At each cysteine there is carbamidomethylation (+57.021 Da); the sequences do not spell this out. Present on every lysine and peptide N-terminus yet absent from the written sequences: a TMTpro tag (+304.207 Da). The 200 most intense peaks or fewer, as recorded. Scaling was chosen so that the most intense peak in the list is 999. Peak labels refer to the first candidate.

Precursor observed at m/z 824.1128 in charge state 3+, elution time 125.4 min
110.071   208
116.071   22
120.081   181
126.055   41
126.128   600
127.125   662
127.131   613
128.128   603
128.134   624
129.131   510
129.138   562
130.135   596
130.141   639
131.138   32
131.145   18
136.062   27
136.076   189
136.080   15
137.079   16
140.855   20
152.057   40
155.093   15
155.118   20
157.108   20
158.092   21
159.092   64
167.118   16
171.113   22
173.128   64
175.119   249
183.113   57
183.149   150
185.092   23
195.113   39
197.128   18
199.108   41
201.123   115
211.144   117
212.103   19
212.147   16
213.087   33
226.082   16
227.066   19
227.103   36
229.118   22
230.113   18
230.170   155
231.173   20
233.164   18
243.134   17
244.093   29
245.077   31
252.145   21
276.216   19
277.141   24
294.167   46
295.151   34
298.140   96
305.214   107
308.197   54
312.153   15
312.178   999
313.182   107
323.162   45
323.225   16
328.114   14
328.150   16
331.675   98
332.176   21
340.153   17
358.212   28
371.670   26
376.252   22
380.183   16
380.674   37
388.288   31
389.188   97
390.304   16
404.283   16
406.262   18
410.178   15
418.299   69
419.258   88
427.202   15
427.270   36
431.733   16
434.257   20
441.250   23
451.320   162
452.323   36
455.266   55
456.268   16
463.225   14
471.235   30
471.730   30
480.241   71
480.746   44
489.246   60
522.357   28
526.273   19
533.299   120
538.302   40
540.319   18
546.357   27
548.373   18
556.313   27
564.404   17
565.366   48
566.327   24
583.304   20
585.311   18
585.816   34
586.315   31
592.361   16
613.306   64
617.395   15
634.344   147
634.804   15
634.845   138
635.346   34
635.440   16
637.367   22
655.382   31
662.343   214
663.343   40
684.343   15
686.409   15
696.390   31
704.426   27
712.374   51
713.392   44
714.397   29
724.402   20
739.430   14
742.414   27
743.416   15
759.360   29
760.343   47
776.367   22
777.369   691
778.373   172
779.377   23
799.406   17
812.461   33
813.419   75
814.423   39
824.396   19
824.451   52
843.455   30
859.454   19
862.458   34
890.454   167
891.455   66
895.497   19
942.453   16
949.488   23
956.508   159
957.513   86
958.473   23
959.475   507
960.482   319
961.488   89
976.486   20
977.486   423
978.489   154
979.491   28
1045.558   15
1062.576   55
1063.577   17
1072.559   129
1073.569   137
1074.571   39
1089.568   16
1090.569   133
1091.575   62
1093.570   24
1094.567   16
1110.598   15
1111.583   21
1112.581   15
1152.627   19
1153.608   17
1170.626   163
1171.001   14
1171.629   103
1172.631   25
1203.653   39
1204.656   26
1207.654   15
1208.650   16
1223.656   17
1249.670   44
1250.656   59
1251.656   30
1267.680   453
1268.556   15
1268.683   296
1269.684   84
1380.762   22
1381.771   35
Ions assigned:
- y2, 312.178
- b4, 777.369
- reporter ion, 127.125
- reporter ion, 130.141
- reporter ion, 128.134
- reporter ion, 127.131
- reporter ion, 128.128
- reporter ion, 126.128
- reporter ion, 130.135
- reporter ion, 129.138
- reporter ion, 129.131
- b6-H2O, 959.475
- y11, 1267.680
- b6, 977.486
- b6-H2O isotope, 960.482
- y11 isotope, 1268.683
- y1, 175.119
- b3, 662.343
- imm H, 110.071
- imm F, 120.081
- b4 isotope, 778.373
- b5, 890.454
- y10, 1170.626
- b6 isotope, 978.489
- internal IP-CO, 183.149
- y11 2+, 634.344
- y11 2+ isotope, 634.845
- y9, 1073.569
- b7, 1090.569
- b7-H2O, 1072.559
- b2, 533.299
- internal IP, 211.144
- internal IS, 201.123
- y2 isotope, 313.182
- tag ion, 305.214
- y10 isotope, 1171.629
- b6-H2O 2nd isotope, 961.488
- b1, 419.258
- y11 2nd isotope, 1269.684
- y7, 813.419
- b5 isotope, 891.455
- y5, 613.306
- internal IS-CO, 173.128
- b7 isotope, 1091.575
- y11-NH3, 1250.656
- internal IS-H2O, 183.113
- internal PPLF, 455.266
- a7, 1062.576
- internal IPP, 308.197
- y6, 712.374
- b4-NH3, 760.343
- y2-H2O, 294.167
- y11-H2O, 1249.670
- b3 isotope, 663.343
- y7 isotope, 814.423
- internal PP, 195.113
- y9 isotope, 1074.571
- b8, 1203.653
- y12 isotope, 1381.771
- y2-NH3, 295.151
- y11 2+ 2nd isotope, 635.346
- a5, 862.458
- y10 2+, 585.816
- reporter ion, 131.138
- y10 2+ isotope, 586.315
- internal PPLFTV, 655.382
- internal ED, 245.077
- y11-NH3 isotope, 1251.656
- internal NE, 244.093
- b4-H2O, 759.360
- b6 2nd isotope, 979.491
- internal PLF, 358.212
- internal PPLFT, 556.313
- b8 isotope, 1204.656
- y10 2nd isotope, 1172.631
- a6, 949.488
- b4 2nd isotope, 779.377
- y12, 1380.762
- internal DI, 229.118
- y1-NH3, 158.092
- y1-H2O, 157.108
- internal ED-H2O, 227.066
- y4, 526.273
- reporter ion, 131.145
- y10-NH3, 1153.608
- a7 isotope, 1063.577
- internal PPLF isotope, 456.268
- internal IP isotope, 212.147
- internal PP-CO, 167.118
- internal NE-H2O, 226.082
- y3-NH3, 410.178
- y3, 427.202
Likeliest peptide: NNEDISIIPPLFTVSVDHR - high, 99%
Mods: only the fixed ones; Monoisotopic mass: 2469.3188 Da; Share of listed intensity explained: 80%; Backbone bonds with an ion: 17 of 18; From protein: Translocon-associated protein subunit delta (SSR4, P51571); Position in protein: 121-139; Protein's organism: Homo sapiens

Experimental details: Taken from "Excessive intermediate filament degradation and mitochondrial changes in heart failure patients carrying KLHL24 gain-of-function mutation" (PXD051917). The sample under study is from Homo sapiens. The digesting enzyme was trypsin. Acquisition: HCD on Orbitrap Exploris 480.